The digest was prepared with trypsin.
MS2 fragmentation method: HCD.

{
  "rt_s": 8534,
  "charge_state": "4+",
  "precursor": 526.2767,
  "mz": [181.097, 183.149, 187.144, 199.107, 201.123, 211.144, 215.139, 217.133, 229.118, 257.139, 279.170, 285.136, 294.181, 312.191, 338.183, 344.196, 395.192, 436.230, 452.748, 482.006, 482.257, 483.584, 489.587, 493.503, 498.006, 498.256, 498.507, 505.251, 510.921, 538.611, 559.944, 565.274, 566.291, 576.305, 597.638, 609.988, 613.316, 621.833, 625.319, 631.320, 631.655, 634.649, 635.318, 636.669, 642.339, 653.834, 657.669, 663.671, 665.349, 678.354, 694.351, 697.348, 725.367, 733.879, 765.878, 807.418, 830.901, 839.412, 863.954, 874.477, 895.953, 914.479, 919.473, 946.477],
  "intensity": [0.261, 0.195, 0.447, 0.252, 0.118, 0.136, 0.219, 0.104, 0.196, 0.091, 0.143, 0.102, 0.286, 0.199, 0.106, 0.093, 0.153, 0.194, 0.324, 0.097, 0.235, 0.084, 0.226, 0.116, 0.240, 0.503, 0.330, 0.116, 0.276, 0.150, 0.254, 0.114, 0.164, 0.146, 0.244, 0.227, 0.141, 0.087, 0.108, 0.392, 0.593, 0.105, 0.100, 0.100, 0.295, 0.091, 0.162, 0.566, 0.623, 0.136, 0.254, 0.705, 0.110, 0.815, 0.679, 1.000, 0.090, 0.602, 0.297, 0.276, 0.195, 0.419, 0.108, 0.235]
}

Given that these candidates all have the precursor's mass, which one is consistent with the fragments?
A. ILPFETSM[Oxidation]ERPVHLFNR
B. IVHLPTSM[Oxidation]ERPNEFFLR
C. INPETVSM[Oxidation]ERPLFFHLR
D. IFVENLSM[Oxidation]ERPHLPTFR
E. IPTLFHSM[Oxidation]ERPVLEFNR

Pick E, IPTLFHSM[Oxidation]ERPVLEFNR. Matched b and y ions by option: 2 for A, 1 for B, 4 for C, 3 for D and 18 for E.

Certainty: near certain
Marked peaks: {"y3": 436.230, "y4": 565.274, "y5": 678.354, "y7": 874.477, "y8^3": 344.196, "y10^2": 653.834, "y11^2": 697.348, "y12^2": 765.878, "y12^3": 510.921, "y13^2": 839.412, "y13^3": 559.944, "y14^2": 895.953, "y14^3": 597.638, "y15^2": 946.477, "y15^3": 631.320, "y16^3": 663.671, "y16^4": 498.006, "b2": 211.144, "b3": 312.191, "y10-64^2": 621.833, "y11-64^2": 665.349, "y12-64^2": 733.879, "y13-17^2": 830.901, "y14-64^2": 863.954, "y15-64^2": 914.479, "b3-18": 294.181, "a2": 183.149, "y16^4+i": 498.256, "y16^4+2i": 498.507, "y15^3+i": 631.655}